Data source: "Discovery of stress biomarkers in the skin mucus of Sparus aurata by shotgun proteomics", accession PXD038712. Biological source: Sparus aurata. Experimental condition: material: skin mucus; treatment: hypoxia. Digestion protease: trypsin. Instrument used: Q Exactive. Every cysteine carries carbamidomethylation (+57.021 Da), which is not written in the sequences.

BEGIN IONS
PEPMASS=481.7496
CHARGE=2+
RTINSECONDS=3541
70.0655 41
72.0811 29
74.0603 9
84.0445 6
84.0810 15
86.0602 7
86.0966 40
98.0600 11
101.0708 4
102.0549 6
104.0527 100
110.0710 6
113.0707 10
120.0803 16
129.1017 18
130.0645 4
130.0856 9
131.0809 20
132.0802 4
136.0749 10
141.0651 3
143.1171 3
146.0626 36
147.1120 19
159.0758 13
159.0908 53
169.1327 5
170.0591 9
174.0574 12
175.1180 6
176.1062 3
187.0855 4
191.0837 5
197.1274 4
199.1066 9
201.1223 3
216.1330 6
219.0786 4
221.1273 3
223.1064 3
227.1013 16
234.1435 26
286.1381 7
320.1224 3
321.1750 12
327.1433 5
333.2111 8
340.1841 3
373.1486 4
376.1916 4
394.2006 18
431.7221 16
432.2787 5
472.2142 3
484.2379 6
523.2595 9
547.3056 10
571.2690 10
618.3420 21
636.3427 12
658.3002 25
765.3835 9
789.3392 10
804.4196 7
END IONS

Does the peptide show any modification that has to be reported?
Modifications to report: none.

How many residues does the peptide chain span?
9 residues in total.

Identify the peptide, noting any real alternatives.
GTWADVVSK 99%

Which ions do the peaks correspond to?
* 72.08 = imm. V
* 74.06 = imm. T
* 84.08 = imm. K-NH3
* 129.10 = y1-H2O+
* 130.09 = y1-NH3+
* 131.08 = a2+
* 141.07 = b2-H2O+
* 147.11 = y1+
* 159.08 = b2+
* 159.09 = imm. W
* 216.13 = y2-H2O+
* 234.14 = y2+
* 286.14 = internal ADV
* 327.14 = b3-H2O+
* 333.21 = y3+
* 373.15 = internal WAD
* 394.20 = y7-NH3++
* 432.28 = y4+
* 472.21 = internal WADV
* 547.31 = y5+
* 618.34 = y6+
* 804.42 = y7+

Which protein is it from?
Clustered mitochondria protein homolog (si:ch211-166a6.5, A0A671VX12), residues 1368 to 1376.

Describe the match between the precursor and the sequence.
The calculated value is m/z 481.7507, and the resulting error is -2.3 ppm.

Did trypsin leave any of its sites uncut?
Zero.

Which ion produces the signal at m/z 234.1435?
The ion at m/z 234.1435 is y2+, corresponding to the last 2 residues (SK), charge 1+.